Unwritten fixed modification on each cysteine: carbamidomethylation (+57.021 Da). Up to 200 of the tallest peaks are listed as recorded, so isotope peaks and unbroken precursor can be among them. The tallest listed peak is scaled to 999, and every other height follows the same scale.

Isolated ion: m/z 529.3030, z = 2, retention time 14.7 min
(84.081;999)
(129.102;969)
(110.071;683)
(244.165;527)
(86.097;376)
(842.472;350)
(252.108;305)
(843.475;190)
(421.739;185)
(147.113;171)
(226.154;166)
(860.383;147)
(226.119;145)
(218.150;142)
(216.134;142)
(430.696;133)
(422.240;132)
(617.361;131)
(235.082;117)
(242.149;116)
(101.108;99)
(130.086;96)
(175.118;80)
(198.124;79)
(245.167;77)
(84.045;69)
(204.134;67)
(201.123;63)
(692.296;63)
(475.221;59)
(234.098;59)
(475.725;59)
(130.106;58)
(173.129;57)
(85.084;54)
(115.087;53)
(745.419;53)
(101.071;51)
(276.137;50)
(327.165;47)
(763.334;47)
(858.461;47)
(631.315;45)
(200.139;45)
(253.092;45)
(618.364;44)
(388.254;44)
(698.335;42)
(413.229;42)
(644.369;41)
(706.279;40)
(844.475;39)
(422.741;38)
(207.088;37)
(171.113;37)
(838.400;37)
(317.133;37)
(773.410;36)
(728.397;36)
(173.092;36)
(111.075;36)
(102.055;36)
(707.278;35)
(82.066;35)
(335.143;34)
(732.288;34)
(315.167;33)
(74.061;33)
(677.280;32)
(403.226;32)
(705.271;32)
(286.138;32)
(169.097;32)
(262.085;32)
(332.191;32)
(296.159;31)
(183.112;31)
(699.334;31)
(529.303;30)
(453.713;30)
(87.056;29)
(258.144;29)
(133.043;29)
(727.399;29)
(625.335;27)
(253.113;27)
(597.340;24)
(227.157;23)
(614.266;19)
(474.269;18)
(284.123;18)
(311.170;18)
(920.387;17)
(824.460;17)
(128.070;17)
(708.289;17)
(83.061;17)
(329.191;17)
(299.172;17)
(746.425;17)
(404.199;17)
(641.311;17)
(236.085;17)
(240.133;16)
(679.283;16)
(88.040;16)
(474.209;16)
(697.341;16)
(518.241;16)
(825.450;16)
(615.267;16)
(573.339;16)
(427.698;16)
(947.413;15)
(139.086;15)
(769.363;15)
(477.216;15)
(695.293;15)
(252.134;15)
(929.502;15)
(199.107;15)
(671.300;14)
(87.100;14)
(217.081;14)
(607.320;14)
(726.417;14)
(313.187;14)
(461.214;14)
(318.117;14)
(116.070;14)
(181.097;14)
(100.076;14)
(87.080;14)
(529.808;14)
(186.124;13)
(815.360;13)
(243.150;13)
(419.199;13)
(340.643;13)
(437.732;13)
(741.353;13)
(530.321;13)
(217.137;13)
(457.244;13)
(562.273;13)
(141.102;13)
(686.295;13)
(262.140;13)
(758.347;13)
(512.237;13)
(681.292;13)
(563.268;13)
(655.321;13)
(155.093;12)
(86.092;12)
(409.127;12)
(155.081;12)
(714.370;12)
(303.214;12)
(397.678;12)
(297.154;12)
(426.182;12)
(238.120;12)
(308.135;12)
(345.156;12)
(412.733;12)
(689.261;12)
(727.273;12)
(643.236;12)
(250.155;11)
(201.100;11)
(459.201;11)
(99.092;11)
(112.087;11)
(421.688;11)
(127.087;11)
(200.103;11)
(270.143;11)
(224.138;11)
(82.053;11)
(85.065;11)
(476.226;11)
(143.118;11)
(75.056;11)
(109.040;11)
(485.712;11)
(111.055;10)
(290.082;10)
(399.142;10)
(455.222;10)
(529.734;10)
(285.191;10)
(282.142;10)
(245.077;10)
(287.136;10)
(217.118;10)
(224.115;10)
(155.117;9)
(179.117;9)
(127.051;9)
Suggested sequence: SKPQTQGLAK
Estimated confidence: very high, 99%
PTMs: none
Elemental formula: C45H80N14O15
Error: -1.2 ppm
Backbone bonds with an ion: 6 of 9
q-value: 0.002
Species: Homo sapiens
Peptide ends: one end was not made by the enzyme
Peak identities:
T immonium	74.06
Q-17 immonium	84.05
K-17 immonium	84.08
K-17 immonium iso1	85.08
L/I immonium	86.10
L/I immonium iso1	87.10
Q immonium	101.07
K immonium	101.11
y(1)-18	129.10
y(1)-17	130.09
y(1)-18 iso1	130.11
y(1)	147.11
b(2)-18	198.12
b(2)-17	199.11
y(2)-18	200.14
y(2)-17	201.12
b(2)	216.13
b(2) iso1	217.14
y(2)	218.15
int. GLA	242.15
a(3)	285.19
int. TQG	287.14
b(3)-17	296.16
int. QGL	299.17
b(3)	313.19
b(6)-17^2+	327.17
y(4)	388.25
y(8)-18^2+	412.73
y(8)-17^2+	413.23
y(8)^2+	421.74
y(8)^2+ iso1	422.24
y(8)^2+ iso2	422.74
int. PQTQ	455.22
parent^2+	529.30
parent^2+ iso1	529.81
y(6)	617.36
y(6) iso1	618.36
y(7)-17	728.40
y(7)	745.42
y(7) iso1	746.43
y(8)-18	824.46
y(8)-17	825.45
y(8)	842.47
y(8) iso1	843.48
y(8) iso2	844.48

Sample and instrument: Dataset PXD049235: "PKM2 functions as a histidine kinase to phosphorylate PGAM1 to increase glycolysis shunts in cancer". Organism: Homo sapiens. Sample conditions: strain: A549; material: cells; extract: PGAM1 immunoprecipitate, in-gel digest. Enzyme used for proteolysis: trypsin. Acquired on Q Exactive HF with HCD.